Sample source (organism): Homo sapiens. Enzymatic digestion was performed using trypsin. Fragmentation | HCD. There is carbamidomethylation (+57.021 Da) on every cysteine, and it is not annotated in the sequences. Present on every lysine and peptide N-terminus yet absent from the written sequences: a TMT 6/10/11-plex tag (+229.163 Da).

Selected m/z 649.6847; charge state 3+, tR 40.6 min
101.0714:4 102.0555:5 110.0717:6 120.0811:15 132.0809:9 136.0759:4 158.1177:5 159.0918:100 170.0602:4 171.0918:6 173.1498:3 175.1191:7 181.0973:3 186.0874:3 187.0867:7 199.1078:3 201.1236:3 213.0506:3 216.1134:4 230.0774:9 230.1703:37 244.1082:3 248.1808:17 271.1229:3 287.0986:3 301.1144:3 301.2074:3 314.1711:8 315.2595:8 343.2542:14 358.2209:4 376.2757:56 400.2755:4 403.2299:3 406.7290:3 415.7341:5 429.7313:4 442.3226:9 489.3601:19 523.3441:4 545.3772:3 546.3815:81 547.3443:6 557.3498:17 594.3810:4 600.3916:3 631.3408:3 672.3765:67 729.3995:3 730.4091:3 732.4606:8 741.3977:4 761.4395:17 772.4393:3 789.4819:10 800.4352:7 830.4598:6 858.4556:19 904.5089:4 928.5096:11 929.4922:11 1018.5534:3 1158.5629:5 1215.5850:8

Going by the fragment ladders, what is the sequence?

With a charge of 3+, the precursor at m/z 649.6847 amounts to 1946.032 Da as a neutral molecule.

y ions read from the C-terminal end; the starting point is water plus a proton (19.018):
y1 376.2757: +357.2579 = K(+229.16)
y2 489.3601: +113.0844 = L/I
y3 546.3815: +57.0214 = G
y4 732.4606: +186.0791 = W
y5 789.4819: +57.0213 = G
y6 904.5089: +115.0270 = D
y7 1018.5534: +114.0445 = N
Last y -> MH+ (whole peptide): 928.49 = an unassigned stretch

b ladder, starting at 1.007 for a proton, read from the N-terminus:
b1 343.2542: +342.2469 = L/I with the terminal +229.16
b2 442.3226: +99.0684 = V
b3 557.3498: +115.0272 = D
b4 672.3765: +115.0267 = D
b5 858.4556: +186.0791 = W
b6 929.4922: +71.0366 = A
b8 1158.5629: +229.0707 = a gap that fits D + N (order open)
b9 1215.5850: +57.0221 = G

Matched peptide: IVDDWANDGWGLK. Calculated mass: 1946.030 Da. Note that the steps do not separate L from I.

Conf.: 99%
Peaks accounted for: 159.0918 [Imm-W]; 546.3815 [y3]; 672.3765 [b4]; 376.2757 [y1]; 230.1703 [intact tag]; 489.3601 [y2]; 858.4556 [b5]; 557.3498 [b3]; 343.2542 [b1]; 929.4922 [b6]; 789.4819 [y5]; 230.0774 [int ND]; 442.3226 [b2]; 732.4606 [y4]; 1215.5850 [b9]; 315.2595 [a1]; 830.4598 [a5]; 1158.5629 [b8]; 904.5089 [y6]; 358.2209 [y4-NH3++]; 216.1134 [int GW-CO]; 186.0874 [int AN]; 287.0986 [int NDG]; 244.1082 [int GW]; 301.1144 [int AND]; 1018.5534 [y7]